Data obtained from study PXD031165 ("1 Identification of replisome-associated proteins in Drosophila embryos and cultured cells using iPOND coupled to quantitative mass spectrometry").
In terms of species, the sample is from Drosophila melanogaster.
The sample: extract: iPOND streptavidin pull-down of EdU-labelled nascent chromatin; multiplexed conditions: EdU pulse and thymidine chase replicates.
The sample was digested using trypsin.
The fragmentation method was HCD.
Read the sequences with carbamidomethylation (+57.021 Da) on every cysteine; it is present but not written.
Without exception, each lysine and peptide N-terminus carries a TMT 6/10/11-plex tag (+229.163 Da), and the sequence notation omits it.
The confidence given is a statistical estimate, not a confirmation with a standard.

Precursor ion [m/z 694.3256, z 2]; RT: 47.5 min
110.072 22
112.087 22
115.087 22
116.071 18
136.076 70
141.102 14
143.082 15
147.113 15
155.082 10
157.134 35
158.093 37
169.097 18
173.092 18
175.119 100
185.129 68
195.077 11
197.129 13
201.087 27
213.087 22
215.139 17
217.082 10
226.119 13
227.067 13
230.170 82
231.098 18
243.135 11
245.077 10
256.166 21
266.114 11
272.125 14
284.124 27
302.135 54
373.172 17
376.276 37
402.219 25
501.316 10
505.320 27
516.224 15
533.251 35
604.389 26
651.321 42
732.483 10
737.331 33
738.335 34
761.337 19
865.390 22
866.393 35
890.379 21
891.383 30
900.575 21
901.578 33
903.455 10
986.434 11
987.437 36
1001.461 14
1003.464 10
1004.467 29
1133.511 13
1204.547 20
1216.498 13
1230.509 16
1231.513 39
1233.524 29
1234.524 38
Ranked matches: {"GDYGDAGYQGR": "probable, 90%"}
Modifications: only the fixed ones
Theoretical neutral mass: 1386.6367 Da
Mass error: -0.0 ppm
Intensity explained: 27%
Backbone bonds with an ion: 4 of 10
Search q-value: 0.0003
Precursor neutral mass: 1386.637 Da
Stretches of unproven order: G1-D2, Y3-D5, A6-G7, Y8-G10
Assigned peaks: imm(R-NH3) 112.087; imm(Y) 136.076; y1-NH3 158.093; y1 175.119; intact tag 230.170; b2 402.219; y6 651.321; b5 737.331; b7 865.390; y9 986.434